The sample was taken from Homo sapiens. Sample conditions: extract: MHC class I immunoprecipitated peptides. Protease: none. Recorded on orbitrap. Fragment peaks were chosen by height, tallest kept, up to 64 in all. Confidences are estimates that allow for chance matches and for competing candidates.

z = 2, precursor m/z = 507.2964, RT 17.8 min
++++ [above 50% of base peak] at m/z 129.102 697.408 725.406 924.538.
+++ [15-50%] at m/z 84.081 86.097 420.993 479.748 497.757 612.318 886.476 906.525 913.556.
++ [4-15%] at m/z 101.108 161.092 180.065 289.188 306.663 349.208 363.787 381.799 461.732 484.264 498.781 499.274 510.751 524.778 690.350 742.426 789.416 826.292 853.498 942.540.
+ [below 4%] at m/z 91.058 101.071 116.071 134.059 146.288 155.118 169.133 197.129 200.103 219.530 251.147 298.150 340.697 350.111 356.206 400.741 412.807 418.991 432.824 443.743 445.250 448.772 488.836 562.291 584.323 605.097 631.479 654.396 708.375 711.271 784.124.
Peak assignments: 161.092 -> y2; 289.188 -> y3; 942.540 -> y8; 200.103 -> b2; 356.206 -> b3; 484.264 -> b4; 612.318 -> b5; 306.663 -> b5^2; 725.406 -> b6; 853.498 -> b7; 924.538 -> b8; 298.150 -> b5-NH3^2; 708.375 -> b6-NH3; 906.525 -> b8-H2O; 584.323 -> a5; 697.408 -> a6; 498.781 -> p-NH3^2; 84.081 -> Imm-K-NH3; 86.097 -> Imm-L/I; 101.071 -> Imm-Q; 101.108 -> Imm-K
Sequence: AQRQQIKAA
How sure: firm, 99%
Runners-up: none
Elemental formula: C42H76N16O13
Precursor mass error: +0.5 ppm
Matched intensity: 51%
Backbone bonds with an ion: 8 of 8
From protein: Annexin A1 (ANXA1, P04083)
Protein positions: 75-83
Neutral mass: 1012.578 Da
Order taken from the database: none